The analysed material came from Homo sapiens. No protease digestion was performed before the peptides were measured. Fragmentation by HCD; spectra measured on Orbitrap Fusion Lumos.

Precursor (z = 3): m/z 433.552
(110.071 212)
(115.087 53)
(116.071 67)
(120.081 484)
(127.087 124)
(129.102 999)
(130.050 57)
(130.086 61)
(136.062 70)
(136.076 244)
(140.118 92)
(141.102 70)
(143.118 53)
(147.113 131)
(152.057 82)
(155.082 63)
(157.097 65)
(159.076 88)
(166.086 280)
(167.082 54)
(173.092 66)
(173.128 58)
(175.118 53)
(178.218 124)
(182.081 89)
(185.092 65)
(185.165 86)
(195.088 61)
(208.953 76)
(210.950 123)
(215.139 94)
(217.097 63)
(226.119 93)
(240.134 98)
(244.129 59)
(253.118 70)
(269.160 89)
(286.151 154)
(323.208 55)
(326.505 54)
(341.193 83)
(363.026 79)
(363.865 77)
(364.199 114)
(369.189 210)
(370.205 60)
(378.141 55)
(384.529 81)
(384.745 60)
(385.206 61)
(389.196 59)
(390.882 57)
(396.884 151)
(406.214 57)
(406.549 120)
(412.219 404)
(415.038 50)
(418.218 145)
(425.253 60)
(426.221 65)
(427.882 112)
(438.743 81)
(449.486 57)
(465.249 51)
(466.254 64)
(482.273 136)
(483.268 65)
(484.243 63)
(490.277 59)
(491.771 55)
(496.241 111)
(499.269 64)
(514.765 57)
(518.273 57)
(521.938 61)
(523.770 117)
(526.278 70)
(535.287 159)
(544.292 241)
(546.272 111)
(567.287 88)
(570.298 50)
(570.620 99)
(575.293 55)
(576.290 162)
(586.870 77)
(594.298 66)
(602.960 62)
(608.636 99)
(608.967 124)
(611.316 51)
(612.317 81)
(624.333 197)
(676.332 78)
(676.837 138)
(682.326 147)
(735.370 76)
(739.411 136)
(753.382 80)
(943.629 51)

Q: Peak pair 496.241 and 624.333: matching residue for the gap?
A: Taking the difference yields 128.092, in agreement with lysine (K), residue mass 128.095.

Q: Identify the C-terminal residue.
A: F, phenylalanine.

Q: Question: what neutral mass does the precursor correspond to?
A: 1297.634 Da, the result of (m/z minus 1.00728) times 3.

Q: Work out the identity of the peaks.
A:
166.086 y1 +F
253.118 y2 +S
496.241 y4 +KD
624.333 y5 +K
753.382 y6 +E
286.151 b2 +RE
217.097 b3^2 +M(+15.99)
546.272 b4 +L
466.254 b7^2 +EKK
523.770 b8^2 +D
567.287 b9^2 +S
735.370 y6-18
369.189 b3-64
482.273 b4-64
611.316 b5-64
739.411 b6-64
514.765 b8-18^2
518.273 a4
412.219 precursor-64^3
427.882 precursor-17^3
120.081 imm. F

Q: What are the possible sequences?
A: REM(+15.99)LEKKDSF [99%]

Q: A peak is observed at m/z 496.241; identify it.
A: m/z 496.241 corresponds to y4, i.e. the last 4 residues (KDSF), charge 1+.

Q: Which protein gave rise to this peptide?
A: Inositol 1,4,5-trisphosphate-gated calcium channel ITPR2 (ITPR2, Q14571), residues 1679 to 1688.